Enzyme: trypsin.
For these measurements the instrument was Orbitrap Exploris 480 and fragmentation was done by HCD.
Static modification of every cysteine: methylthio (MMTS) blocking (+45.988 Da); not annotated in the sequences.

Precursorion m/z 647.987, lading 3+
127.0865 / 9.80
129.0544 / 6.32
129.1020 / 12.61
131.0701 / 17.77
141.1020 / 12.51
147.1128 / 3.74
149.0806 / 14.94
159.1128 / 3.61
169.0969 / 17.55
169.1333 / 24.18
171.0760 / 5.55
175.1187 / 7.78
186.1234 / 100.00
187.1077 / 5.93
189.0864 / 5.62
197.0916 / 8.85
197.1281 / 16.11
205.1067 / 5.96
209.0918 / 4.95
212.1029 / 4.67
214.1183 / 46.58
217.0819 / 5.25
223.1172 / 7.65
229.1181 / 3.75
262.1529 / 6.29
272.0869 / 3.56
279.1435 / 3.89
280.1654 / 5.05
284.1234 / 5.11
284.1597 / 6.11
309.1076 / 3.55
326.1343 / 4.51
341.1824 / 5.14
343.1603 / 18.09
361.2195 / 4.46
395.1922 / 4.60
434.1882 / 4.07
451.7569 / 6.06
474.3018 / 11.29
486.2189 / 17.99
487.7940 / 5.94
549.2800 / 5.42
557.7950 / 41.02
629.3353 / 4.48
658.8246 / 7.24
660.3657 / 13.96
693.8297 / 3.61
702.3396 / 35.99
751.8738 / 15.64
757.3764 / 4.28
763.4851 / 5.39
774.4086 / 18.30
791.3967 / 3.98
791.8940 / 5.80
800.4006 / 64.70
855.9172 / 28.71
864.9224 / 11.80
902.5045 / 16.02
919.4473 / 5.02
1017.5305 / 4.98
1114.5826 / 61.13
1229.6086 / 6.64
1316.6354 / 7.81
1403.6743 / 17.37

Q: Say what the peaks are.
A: 159.11 int VS-CO, 169.10 int VS-H2O, 169.13 int PV-CO, 175.12 y1, 186.12 a2, 187.11 int VS, 197.09 b2-NH3, 197.13 int PV, 214.12 b2, 229.12 int VE, 262.15 y2, 284.16 int PVS, 326.13 b3-NH3, 341.18 int PDK, 343.16 b3, 361.22 y3, 451.76 y8++, 474.30 y4, 486.22 int PVSSD, 549.28 y10-NH3++, 557.80 y10++, 658.82 y12++, 660.37 y6, 693.83 y13-NH3++, 702.34 y13++, 751.87 y14++, 757.38 y7-NH3, 774.41 y7, 791.40 y15-H2O++, 791.89 y15-NH3++, 800.40 y15++, 855.92 y16-H2O++, 864.92 y16++, 902.50 y8, 1017.53 y9, 1114.58 y10, 1229.61 y11, 1316.64 y12, 1403.67 y13

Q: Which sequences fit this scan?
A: NVEPVSSDPDKNGELVSR [0.99]

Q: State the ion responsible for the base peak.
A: Peak m/z 186.1234 -> a2: the first 2 residues (NV), charge 1+, minus CO.